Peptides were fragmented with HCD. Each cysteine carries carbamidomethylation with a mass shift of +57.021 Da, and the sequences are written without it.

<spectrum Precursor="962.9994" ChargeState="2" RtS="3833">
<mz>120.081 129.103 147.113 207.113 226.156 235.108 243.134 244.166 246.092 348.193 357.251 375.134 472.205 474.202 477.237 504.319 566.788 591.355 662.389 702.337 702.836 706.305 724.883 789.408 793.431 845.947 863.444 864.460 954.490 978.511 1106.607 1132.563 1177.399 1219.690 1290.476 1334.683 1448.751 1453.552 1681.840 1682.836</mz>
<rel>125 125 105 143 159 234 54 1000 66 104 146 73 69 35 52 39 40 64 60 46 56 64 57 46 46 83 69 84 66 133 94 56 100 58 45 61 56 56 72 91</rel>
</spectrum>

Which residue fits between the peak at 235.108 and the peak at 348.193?
The distance between the peaks is 113.085, which fits the residue mass of leucine or isoleucine (L/I), 113.084.

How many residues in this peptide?
17 residues.

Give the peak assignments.
147.113 = y1+ +K; 244.166 = y2+ +P; 357.251 = y3+ +L; 504.319 = y4+ +F; 591.355 = y5+ +S; 662.389 = y6+ +A; 793.431 = y7+ +M; 864.460 = y8+ +A; 978.511 = y9+ +N; 1106.607 = y10+ +K; 1219.690 = y11+ +L; 1448.751 = y13+ +ND; 724.883 = y13++; 789.408 = y14++ +E; 845.947 = y15++ +L; 235.108 = b2+ +SF; 348.193 = b3+ +L; 477.237 = b4+ +E; 706.305 = b6+ +ND; 1132.563 = b10+; 566.788 = b10++; 1681.840 = b15+; 129.103 = y1-H2O+; 226.156 = y2-H2O+; 702.337 = b13-H2O++; 207.113 = a2+; 954.490 = parent-NH3++; 243.134 = int. LE; 472.205 = int. LEND; 120.081 = immonium F; 702.836 = b13-H2O++ isotope; 1682.836 = b15+ isotope

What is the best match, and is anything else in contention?
1. SFLENDLKNAMASFLPK	99%

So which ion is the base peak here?
Peak m/z 244.166 -> y2+: the last 2 residues (PK), charge 1+.

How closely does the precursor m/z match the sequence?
+4.1 ppm, based on a calculated m/z of 962.9955.

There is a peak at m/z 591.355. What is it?
The annotation at m/z 591.355 is y5+, which stands for the last 5 residues (SFLPK), charge 1+.

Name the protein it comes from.
ATPase PAAT (PAAT, Q9H8K7), residues 302 to 318.